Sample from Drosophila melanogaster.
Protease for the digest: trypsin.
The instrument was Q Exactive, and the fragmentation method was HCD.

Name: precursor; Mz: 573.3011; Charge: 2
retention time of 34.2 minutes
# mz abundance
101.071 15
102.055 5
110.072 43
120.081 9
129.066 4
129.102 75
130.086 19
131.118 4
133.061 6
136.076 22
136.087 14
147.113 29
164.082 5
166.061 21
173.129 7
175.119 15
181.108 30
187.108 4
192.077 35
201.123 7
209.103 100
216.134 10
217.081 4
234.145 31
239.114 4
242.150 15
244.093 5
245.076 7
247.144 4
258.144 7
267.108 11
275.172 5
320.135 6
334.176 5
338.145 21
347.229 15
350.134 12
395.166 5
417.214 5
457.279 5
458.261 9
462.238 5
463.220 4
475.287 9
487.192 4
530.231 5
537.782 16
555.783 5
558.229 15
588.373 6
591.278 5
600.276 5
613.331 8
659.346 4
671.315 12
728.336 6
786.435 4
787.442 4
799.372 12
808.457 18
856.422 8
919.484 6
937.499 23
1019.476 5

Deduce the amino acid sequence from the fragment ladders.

A precursor at m/z 573.3011 with charge 2+ means a neutral mass of 1144.588 Da.

y series (read from the C-terminus; start 19.018, water plus a proton):
y1 147.113: +128.095 = K
y2 234.145: +87.032 = S
y3 347.229: +113.084 = L/I
y4 475.287: +128.058 = Q
y5 588.373: +113.086 = L/I
y7 808.457: +220.084 = tentatively G + Y, order unknown
y8 937.499: +129.042 = E
The last y ion falls 208.10 short of MH+, which corresponds to tentatively A + H, order unknown

The b-ion series, read from the N-terminus, with a start of 1.007 (one proton):
b2 209.103: +208.096 = tentatively A + H, order unknown
b3 338.145: +129.042 = E
b4 395.166: +57.021 = G
b5 558.229: +163.063 = Y
b6 671.315: +113.086 = L/I
b7 799.372: +128.057 = Q
Step from the final b ion to the whole peptide (MH+ - H2O): 328.21 = residues left unassigned

What the steps support is <208.096>EGYLQLSK; they leave the rest open. Mass does not tell L from I, so L stands for either.

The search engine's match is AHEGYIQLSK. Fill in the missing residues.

208.096: AH, 208.096 by calculation
The whole peptide comes to 1144.588 Da, against 1144.588 measured.

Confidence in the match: 99%
Ion assignments: 209.103: b2; 129.102: y1-H2O; 110.072: immonium H; 234.145: y2; 181.108: a2; 147.113: y1; 937.499: y8; 136.076: immonium Y; 338.145: b3; 130.086: y1-NH3; 808.457: y7; 537.782: y9 2+; 242.150: int IQ; 101.071: immonium Q; 347.229: y3; 558.229: b5; 671.315: b6; 799.372: b7; 350.134: int EGY; 267.108: int HE; 216.134: y2-H2O; 475.287: y4; 458.261: y4-NH3; 201.123: int LS; 173.129: int LS-CO; 919.484: y8-H2O; 320.135: b3-H2O; 588.373: y5; 334.176: int GYI; 102.055: immonium E; 395.166: b4; 530.231: a5; 457.279: y4-H2O; 462.238: int GYIQ; 239.114: int HE-CO; 463.220: int EGYI; 487.192: int HEGY